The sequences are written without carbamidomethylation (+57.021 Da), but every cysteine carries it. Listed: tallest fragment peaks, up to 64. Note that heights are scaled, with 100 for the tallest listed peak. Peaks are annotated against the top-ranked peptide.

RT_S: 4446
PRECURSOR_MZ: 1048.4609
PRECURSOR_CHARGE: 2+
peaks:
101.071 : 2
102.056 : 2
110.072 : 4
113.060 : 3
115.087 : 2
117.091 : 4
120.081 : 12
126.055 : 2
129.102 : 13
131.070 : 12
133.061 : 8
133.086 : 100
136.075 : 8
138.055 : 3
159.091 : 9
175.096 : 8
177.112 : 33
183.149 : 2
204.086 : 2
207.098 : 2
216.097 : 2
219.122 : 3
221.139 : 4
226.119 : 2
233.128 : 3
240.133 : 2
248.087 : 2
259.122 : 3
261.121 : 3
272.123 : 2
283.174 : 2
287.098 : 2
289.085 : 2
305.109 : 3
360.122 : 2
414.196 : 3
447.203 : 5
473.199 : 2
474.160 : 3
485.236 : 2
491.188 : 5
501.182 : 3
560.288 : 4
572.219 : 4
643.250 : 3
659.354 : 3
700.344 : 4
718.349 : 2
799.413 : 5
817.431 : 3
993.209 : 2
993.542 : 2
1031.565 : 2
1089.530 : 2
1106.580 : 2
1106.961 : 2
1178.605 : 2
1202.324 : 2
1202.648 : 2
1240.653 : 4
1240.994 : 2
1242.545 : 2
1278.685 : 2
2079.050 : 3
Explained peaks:
y1 133.061
y2 248.087
y3 305.109
y4 491.188
b6 718.349
b7 817.431
b10 1089.530
y3-H2O 287.098
y4-NH3 474.160
b6-H2O 700.344
b7-H2O 799.413
imm Y 136.075
imm W 159.091
Top candidate: GTPYWLVANSWNTDWGDN, 90%
Formula: C96H126N24O30
Precursor error: +0.0 ppm
Share of listed intensity explained: 15%
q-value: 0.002
Protein match: Cathepsin B (CTSB, P07858)
Protein positions: 290-307
Organism: Homo sapiens
Neutral mass: 2094.907 Da
Order not fixed by the main ion series: G1-L6, A8-S10, W11-D14

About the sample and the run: The sample comes from Homo sapiens. The study asks whether the peptide hormone content of the human jejunum changes after total gastrectomy, which could explain the raised plasma GLP-1 and PYY seen after surgery. Jejunal biopsies taken at surgery were compared with endoscopic biopsies from the same site after surgery, using intact-peptide LC-MS/MS. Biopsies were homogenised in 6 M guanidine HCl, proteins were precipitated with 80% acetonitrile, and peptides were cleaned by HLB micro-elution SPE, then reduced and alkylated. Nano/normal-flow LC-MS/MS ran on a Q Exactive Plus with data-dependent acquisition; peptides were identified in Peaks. Keep in mind that nobody digested this sample with a protease before measuring it.